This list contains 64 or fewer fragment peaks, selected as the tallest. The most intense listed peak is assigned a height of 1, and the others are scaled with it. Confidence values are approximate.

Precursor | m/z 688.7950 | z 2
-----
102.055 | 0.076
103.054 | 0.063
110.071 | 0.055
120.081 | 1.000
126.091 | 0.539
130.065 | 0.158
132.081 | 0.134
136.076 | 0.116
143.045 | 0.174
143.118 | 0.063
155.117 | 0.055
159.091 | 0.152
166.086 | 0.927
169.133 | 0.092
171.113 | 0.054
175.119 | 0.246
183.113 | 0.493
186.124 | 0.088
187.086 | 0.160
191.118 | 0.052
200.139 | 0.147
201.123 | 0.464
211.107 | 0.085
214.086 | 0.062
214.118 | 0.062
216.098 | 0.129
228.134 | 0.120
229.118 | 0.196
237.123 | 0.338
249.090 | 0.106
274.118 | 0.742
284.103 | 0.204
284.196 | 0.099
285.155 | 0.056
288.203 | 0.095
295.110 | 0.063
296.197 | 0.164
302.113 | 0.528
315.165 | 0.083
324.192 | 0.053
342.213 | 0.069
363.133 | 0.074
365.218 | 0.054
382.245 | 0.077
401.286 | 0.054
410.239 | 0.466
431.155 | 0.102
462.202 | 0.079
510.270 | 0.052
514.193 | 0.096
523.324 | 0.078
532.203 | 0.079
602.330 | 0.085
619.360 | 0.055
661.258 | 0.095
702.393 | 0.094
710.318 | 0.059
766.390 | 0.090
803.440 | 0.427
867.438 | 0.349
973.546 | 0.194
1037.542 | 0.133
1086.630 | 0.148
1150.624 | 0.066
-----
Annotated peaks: 102.055 = imm E, 120.081 = imm F, 159.091 = imm W, 166.086 = y1, 237.123 = y2, 274.118 = a2, 284.103 = b2-H2O, 285.155 = NVA internal, 302.113 = b2, 315.165 = TNV internal, 363.133 = M(ox)TN internal, 431.155 = b3, 462.202 = M(ox)TNV internal, 514.193 = b4-H2O, 532.203 = b4, 661.258 = b5-H2O
Assignment: DWETFM(ox)TNVAF - high, 99%
PTMs: oxidation on M6 | Monoisotopic mass: 1375.5755 Da | Bonds covered: 5 of 10 | Taxon: Drosophila melanogaster | Termini: one end was not made by the enzyme | Residues the ladder does not order: D1-W2, F5-V9

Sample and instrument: This sample is of Drosophila melanogaster origin. Proteolysis was carried out with trypsin. Measured on Q Exactive (HCD).